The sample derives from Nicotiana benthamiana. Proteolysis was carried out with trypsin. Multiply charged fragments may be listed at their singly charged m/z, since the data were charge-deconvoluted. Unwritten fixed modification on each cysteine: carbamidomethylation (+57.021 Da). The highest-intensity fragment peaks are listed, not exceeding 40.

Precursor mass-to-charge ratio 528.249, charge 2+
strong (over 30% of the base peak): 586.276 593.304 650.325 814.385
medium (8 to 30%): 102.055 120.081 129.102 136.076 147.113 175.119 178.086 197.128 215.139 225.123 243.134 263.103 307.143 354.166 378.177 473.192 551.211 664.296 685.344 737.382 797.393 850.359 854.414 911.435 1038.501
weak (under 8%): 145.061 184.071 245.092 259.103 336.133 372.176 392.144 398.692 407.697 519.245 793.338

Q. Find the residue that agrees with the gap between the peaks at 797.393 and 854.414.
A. Observed difference: 57.021. Matching residue: glycine (G). Residue mass: 57.021.

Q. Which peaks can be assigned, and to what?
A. 120.081 immonium F | 136.076 immonium Y | 145.061 b2 | 175.119 y1 | 184.071 b3-18 | 259.103 b4 | 519.245 precursor-18^2 | 593.304 y5 | 650.325 y6 | 797.393 y7 | 854.414 y8 | 911.435 y9

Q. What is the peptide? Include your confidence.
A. GSGGFGPASYR, very high

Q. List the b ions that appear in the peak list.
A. b2 and b4.

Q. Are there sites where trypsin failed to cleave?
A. No site was missed.

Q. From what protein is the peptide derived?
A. Heterogeneous nuclear ribonucleoprotein 1-like (LOC104220629, A0A1U7W5C3, Nicotiana sylvestris), residues 218 to 228; it is shared, with other genes numbering 3.